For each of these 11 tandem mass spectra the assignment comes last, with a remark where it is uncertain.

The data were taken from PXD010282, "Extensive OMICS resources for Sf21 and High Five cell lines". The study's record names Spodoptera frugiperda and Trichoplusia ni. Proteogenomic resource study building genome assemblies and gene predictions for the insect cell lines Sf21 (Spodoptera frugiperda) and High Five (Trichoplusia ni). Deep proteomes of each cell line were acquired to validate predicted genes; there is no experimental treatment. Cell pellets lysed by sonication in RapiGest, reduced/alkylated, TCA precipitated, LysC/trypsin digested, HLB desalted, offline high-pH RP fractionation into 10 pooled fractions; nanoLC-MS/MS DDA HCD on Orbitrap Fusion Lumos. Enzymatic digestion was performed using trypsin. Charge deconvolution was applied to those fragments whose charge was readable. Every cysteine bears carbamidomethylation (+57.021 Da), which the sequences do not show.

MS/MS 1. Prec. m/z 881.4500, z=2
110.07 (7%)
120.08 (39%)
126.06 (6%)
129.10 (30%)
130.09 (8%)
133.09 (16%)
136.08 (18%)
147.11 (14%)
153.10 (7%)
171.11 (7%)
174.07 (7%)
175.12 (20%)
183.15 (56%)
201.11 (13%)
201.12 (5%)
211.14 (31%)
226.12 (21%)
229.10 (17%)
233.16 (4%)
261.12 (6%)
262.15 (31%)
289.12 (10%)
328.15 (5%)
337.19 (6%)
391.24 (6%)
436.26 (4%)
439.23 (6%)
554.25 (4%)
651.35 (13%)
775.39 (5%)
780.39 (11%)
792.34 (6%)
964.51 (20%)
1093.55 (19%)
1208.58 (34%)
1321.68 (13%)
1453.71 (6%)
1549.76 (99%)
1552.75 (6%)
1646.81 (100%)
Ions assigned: 175.12 -> y1 | 262.15 -> y2 | 651.35 -> y5 | 780.39 -> y6 | 964.51 -> y8 | 1093.55 -> y9 | 1208.58 -> y10 | 1321.68 -> y11 | 1549.76 -> y13 | 775.39 -> y13^2+ | 1646.81 -> y14 | 211.14 -> b2 | 439.23 -> b4 | 183.15 -> a2 | 201.11 -> internal-PM-28 | 229.10 -> internal-PM | 120.08 -> immonium F
Match: LPPMLDEAIEFLESR via the M+2 peak, high
Calculated monoisotopic mass: 1758.8862 Da | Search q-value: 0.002 | Protein match: Dolichyl-phosphate beta-glucosyltransferase (LOC126912567, A0A9R0F6K4) | Species: Spodoptera frugiperda

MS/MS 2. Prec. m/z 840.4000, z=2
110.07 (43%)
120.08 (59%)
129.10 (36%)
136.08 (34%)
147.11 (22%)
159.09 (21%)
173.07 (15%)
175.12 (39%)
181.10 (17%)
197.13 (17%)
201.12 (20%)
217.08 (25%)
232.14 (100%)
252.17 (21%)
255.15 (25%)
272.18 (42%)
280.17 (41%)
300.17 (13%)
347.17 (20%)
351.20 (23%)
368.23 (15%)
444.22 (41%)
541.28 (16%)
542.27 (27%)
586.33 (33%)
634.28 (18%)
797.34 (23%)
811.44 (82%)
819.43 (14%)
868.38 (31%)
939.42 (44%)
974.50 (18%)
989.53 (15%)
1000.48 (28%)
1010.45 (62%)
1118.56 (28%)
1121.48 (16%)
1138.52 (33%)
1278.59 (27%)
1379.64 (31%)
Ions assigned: 175.12 -> y1 | 586.33 -> y5 | 811.44 -> y7 | 974.50 -> y8 | 1118.56 -> y10 | 1278.59 -> y11 | 1379.64 -> y12 | 300.17 -> b2 | 272.18 -> a2 | 136.08 -> immonium Y | 159.09 -> immonium W
Match: WLTCGSYPQPLSNR via the M+1 peak, fairly high
Calculated monoisotopic mass: 1677.7933 Da | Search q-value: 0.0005

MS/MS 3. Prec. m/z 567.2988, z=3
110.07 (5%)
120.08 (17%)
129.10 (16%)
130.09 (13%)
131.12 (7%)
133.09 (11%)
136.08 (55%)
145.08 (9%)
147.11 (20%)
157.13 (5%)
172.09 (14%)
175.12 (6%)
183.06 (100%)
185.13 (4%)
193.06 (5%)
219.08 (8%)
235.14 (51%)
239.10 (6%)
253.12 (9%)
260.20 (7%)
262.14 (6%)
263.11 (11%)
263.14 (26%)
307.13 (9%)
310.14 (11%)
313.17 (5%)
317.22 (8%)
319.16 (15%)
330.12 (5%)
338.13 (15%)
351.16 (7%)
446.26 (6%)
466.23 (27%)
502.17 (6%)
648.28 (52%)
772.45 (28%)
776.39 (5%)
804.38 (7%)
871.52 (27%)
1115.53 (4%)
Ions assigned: 147.11 -> y1 | 260.20 -> y2 | 185.13 -> b2 | 804.38 -> b7 | 1115.53 -> b10 | 129.10 -> y1-18 | 130.09 -> y1-17 | 157.13 -> a2 | 776.39 -> a7
Match: LAELIPEVPDVPELK and a calcium ion in place of two protons (+37.947 Da), position not fixed by the fragments, low

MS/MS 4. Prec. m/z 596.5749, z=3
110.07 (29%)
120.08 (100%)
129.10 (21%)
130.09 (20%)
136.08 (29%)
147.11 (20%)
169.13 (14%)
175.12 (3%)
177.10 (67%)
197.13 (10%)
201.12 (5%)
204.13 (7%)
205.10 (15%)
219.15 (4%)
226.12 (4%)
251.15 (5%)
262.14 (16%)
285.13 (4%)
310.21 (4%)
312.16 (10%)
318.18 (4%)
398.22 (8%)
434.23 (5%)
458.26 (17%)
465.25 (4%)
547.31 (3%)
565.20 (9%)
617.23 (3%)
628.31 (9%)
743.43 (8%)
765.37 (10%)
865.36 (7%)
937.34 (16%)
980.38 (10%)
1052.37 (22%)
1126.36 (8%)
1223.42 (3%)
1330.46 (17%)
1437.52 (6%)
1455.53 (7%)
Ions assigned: 147.11 -> y1 | 262.14 -> y2 | 458.26 -> y4 | 205.10 -> b2 | 937.34 -> b8 | 1052.37 -> b9 | 1330.46 -> b11 | 129.10 -> y1-18 | 130.09 -> y1-17 | 177.10 -> a2 | 169.13 -> internal-PV-28 | 197.13 -> internal-PV | 312.16 -> internal-DPV | 120.08 -> immonium F | 136.08 -> immonium Y
Match: GFGFVEFDDYDPVDK and a calcium ion in place of two protons (+37.947 Da), position not fixed by the fragments, low

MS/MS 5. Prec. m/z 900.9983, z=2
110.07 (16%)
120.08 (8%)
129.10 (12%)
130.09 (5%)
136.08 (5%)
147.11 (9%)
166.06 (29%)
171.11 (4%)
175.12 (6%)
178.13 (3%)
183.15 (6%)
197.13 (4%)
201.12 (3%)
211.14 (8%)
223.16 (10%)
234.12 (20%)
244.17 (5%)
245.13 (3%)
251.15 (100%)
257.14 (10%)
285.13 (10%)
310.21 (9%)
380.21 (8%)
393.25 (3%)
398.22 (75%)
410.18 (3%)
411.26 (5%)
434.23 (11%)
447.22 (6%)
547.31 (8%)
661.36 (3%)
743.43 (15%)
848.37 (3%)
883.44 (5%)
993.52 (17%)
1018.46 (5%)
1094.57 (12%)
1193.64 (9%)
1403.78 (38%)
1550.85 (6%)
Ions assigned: nothing assigned
Match: unassigned

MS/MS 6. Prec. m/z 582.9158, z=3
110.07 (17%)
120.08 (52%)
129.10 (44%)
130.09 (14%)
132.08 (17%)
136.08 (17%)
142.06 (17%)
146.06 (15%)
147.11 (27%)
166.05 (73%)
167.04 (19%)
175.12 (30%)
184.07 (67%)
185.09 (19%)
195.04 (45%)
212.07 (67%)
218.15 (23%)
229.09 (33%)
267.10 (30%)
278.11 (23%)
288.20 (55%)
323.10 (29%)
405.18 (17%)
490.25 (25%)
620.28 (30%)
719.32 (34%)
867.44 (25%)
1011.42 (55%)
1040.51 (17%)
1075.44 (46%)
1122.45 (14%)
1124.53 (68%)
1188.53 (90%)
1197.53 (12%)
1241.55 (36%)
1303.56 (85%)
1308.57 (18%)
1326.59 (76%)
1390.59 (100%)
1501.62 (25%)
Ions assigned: 166.05 -> y1 | 267.10 -> y2 | 1075.44 -> y9 | 1188.53 -> y10 | 1303.56 -> y11 | 1390.59 -> y12 | 229.09 -> b2 | 1124.53 -> y10-64 | 1326.59 -> y12-64 | 1501.62 -> y13-17 | 212.07 -> b2-17
Match: NNQSDIVNAIMELTM(ox) with a calcium ion in place of two protons (+37.947 Da); the site is not settled, fairly high

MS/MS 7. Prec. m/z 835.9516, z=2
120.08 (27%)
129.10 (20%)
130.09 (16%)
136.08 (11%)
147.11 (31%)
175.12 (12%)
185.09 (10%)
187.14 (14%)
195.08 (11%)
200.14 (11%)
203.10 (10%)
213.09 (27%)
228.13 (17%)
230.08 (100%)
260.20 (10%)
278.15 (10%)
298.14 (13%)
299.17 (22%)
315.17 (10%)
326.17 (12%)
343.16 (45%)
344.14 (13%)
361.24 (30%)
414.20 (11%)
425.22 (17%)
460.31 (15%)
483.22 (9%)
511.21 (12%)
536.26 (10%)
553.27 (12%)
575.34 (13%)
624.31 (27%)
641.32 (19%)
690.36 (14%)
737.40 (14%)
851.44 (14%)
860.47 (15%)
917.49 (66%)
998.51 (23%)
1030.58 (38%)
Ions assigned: 147.11 -> y1 | 260.20 -> y2 | 361.24 -> y3 | 460.31 -> y4 | 575.34 -> y5 | 690.36 -> y6 | 860.47 -> y8 | 917.49 -> y9 | 1030.58 -> y10 | 230.08 -> b2 | 343.16 -> b3 | 414.20 -> b4 | 641.32 -> b6 | 129.10 -> y1-18 | 130.09 -> y1-17 | 511.21 -> b5-17 | 315.17 -> a3 | 200.14 -> internal-NL-28 | 228.13 -> internal-NL | 299.17 -> internal-NLA | 344.14 -> internal-IDD
Match: N(deam)NLANLLGGIDDVTLK, low; NN(deam)LANLLGGIDDVTLK, low
Localization is not certain.
Protein match: Eukaryotic translation initiation factor 3 subunit K (LOC118281570, A0A2H1VF90) | Species: Spodoptera frugiperda

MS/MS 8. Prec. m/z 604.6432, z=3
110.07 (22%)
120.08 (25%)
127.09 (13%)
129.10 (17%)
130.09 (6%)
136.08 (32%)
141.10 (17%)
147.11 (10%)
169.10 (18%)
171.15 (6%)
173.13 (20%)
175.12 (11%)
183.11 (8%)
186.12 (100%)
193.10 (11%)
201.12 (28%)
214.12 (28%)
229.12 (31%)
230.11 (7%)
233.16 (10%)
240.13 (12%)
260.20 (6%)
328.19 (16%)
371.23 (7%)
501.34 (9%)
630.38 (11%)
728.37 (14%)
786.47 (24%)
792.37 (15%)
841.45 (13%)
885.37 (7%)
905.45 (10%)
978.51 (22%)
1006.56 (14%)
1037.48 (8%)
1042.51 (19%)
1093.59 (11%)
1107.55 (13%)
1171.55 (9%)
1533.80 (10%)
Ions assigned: 175.12 -> y1 | 792.37 -> y6 | 905.45 -> y7 | 1042.51 -> y8 | 1171.55 -> y9 | 214.12 -> b2 | 728.37 -> y6-64 | 841.45 -> y7-64 | 978.51 -> y8-64 | 1107.55 -> y9-64 | 1533.80 -> y13-64 | 186.12 -> a2 | 328.19 -> internal-VVE | 110.07 -> immonium H
Match: NVVEVVEHINNEM(ox)LR via the M+1 peak, fairly high
Calculated monoisotopic mass: 1809.9043 Da | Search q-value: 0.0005

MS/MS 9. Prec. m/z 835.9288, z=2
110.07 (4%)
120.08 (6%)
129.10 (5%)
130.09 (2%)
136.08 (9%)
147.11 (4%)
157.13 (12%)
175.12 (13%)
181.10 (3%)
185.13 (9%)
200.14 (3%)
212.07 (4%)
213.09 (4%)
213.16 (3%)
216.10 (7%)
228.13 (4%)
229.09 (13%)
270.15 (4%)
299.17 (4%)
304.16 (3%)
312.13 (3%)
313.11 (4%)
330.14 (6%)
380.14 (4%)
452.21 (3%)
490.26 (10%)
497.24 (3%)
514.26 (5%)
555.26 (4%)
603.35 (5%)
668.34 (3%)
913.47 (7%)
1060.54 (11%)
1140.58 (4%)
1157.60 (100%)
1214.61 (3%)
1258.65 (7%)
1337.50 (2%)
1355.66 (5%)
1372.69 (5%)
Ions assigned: 175.12 -> y1 | 304.16 -> y2 | 490.26 -> y4 | 603.35 -> y5 | 913.47 -> y9 | 1060.54 -> y10 | 1157.60 -> y11 | 1258.65 -> y12 | 1372.69 -> y13 | 185.13 -> b2 | 299.17 -> b3 | 514.26 -> b5 | 1140.58 -> y11-17 | 1355.66 -> y13-17 | 497.24 -> b5-17 | 157.13 -> a2 | 200.14 -> internal-LN-28 | 212.07 -> internal-N(-nh3)GG | 213.16 -> internal-VI | 216.10 -> internal-NT | 228.13 -> internal-LN | 229.09 -> internal-NN | 330.14 -> internal-NNT | 555.26 -> internal-PFN(-nh3)GGV | 120.08 -> immonium F
Match: ALNNTPFN(-nh3)GGVISVER, medium

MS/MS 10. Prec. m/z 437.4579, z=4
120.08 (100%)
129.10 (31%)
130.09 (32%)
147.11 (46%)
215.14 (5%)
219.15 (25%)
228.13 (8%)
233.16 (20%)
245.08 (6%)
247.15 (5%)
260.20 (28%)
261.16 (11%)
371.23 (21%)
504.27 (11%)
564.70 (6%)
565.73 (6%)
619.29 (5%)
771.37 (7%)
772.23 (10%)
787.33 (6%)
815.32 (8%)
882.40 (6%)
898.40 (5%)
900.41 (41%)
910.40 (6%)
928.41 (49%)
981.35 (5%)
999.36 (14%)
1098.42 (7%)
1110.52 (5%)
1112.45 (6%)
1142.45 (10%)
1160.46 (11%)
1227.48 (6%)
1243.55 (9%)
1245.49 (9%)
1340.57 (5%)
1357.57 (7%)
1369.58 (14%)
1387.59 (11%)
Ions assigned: 147.11 -> y1 | 260.20 -> y2 | 504.27 -> y4 | 619.29 -> y5 | 1160.46 -> y10 | 1387.59 -> y13 | 261.16 -> b2 | 928.41 -> b9 | 1243.55 -> b12 | 129.10 -> y1-18 | 130.09 -> y1-17 | 371.23 -> y3-18 | 1142.45 -> y10-18 | 1369.58 -> y13-18 | 910.40 -> b9-18 | 1110.52 -> b11-18 | 1340.57 -> b13-18 | 233.16 -> a2 | 900.41 -> a9 | 219.15 -> internal-FV-28 | 228.13 -> internal-GGL | 245.08 -> internal-DE | 247.15 -> internal-FV | 120.08 -> immonium F
Match: IFVGGLSSEISDDEIK with a calcium ion in place of two protons (+37.947 Da); the site is not settled, fairly high

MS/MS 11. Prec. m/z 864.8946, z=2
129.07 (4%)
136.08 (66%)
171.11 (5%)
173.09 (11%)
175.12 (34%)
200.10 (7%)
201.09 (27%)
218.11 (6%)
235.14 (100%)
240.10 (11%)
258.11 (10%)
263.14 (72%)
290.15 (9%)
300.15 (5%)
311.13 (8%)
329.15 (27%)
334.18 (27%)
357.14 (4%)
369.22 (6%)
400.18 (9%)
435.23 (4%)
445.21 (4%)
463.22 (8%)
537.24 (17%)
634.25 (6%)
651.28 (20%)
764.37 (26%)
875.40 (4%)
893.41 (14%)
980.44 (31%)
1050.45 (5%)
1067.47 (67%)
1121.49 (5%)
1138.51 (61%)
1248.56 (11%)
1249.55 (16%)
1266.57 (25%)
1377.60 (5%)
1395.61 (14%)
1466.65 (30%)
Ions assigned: 175.12 -> y1 | 290.15 -> y2 | 537.24 -> y4 | 651.28 -> y5 | 764.37 -> y6 | 893.41 -> y7 | 980.44 -> y8 | 1067.47 -> y9 | 1138.51 -> y10 | 1266.57 -> y11 | 1395.61 -> y12 | 1466.65 -> y13 | 263.14 -> b2 | 334.18 -> b3 | 463.22 -> b4 | 634.25 -> y5-17 | 875.40 -> y7-18 | 1050.45 -> y9-17 | 1121.49 -> y10-17 | 1248.56 -> y11-18 | 1377.60 -> y12-18 | 445.21 -> b4-18 | 235.14 -> a2 | 435.23 -> a4 | 171.11 -> internal-VA | 173.09 -> internal-AE-28 | 200.10 -> internal-QA | 201.09 -> internal-AE | 240.10 -> internal-EQ-18 | 258.11 -> internal-EQ | 300.15 -> internal-VAE | 311.13 -> internal-AEQ-18 | 329.15 -> internal-AEQ | 400.18 -> internal-AEQA | 136.08 -> immonium Y
Match: YVAEQASSELNGW(kyn)DR, fairly high
Calculated monoisotopic mass: 1727.7751 Da | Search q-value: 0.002 | Protein match: Protein disulfide-isomerase (LOC118272081, A0A9R0D8G2) | Species: Spodoptera frugiperda